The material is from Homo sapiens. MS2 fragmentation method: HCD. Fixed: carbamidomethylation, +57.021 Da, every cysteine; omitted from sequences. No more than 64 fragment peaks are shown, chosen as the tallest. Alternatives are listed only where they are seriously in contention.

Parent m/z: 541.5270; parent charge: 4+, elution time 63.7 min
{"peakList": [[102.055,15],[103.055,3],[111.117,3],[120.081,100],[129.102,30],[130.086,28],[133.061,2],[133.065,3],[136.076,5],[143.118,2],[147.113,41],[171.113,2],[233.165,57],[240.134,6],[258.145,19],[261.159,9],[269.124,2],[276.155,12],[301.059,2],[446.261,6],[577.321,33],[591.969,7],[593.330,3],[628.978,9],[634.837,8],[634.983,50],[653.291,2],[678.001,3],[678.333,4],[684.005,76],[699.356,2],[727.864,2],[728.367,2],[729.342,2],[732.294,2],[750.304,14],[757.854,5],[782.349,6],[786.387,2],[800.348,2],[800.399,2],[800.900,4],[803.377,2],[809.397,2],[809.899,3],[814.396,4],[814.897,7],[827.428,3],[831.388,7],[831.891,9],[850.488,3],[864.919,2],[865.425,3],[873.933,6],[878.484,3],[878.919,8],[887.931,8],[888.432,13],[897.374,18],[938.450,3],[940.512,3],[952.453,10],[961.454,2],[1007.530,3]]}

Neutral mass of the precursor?
The expression (m/z − 1.00728) × 4 evaluates to 2162.079 Da.

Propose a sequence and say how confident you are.
LFERYGEN[Deamidated]GRLSFFGLEK, probability 99%

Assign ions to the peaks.
102.055 [E immonium], 120.081 [F immonium], 129.102 [y1-H2O], 130.086 [y1-NH3], 136.076 [Y immonium], 143.118 [int(GL-CO)], 147.113 [y1], 171.113 [int(GL)], 233.165 [a2], 258.145 [y2-H2O], 261.159 [b2], 276.155 [y2], 446.261 [y4], 577.321 [y10^2], 591.969 [y15^3], 593.330 [y5], 634.837 [y11^2], 634.983 [y16^3], 684.005 [y17^3], 699.356 [y12^2], 727.864 [y13^2], 728.367 [y13^2+i], 800.399 [y14-H2O^2], 800.900 [y14-H2O^2+i], 809.397 [y14^2], 809.899 [y14^2+i], 827.428 [y7], 878.919 [b15-H2O^2], 887.931 [b15^2], 888.432 [b15^2+i], 940.512 [y8]

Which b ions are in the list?
b2 and b15.

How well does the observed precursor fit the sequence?
A theoretical m/z of 541.5272 puts the error at -0.4 ppm.